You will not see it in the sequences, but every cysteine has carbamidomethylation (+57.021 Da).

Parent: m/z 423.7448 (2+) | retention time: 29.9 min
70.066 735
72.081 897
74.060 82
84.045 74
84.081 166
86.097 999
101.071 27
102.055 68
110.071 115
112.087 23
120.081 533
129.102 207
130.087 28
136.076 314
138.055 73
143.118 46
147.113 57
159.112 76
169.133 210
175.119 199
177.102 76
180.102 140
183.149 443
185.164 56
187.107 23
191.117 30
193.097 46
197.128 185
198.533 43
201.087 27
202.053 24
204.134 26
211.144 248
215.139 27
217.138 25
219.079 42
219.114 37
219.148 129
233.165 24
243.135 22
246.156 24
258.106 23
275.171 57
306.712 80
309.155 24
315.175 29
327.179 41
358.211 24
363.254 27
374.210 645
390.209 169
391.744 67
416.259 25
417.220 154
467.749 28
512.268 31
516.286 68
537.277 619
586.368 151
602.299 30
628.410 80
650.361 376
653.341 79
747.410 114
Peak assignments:
70.066,immonium P
72.081,immonium V
84.045,immonium Q-NH3
86.097,immonium L/I
101.071,immonium Q
112.087,immonium R-NH3
120.081,immonium F
169.133,a2
175.119,y1
183.149,internal PL-CO
197.128,b2
211.144,internal PL
358.211,internal PLF
374.210,y6²⁺
390.209,y3
537.277,y4
650.361,y5
747.410,y6
Peptide matches: {"VPLFSQR": "near certain, 98%"}
PTMs: none | Monoisotopic mass: 845.4759 Da | Error: -1.1 ppm | Backbone bonds with an ion: 5 of 6

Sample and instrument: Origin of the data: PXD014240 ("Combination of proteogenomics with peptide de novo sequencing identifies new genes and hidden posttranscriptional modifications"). Sample origin: Sordaria macrospora. Recorded for this sample: strain: R19027 (wild type); genotype: wild type; genome: PRJNA391581; material: mycelium; time: 7 days; medium: BMM liquid medium; method: trypsin digestion, pH 8. The protein sample was treated with trypsin for digestion.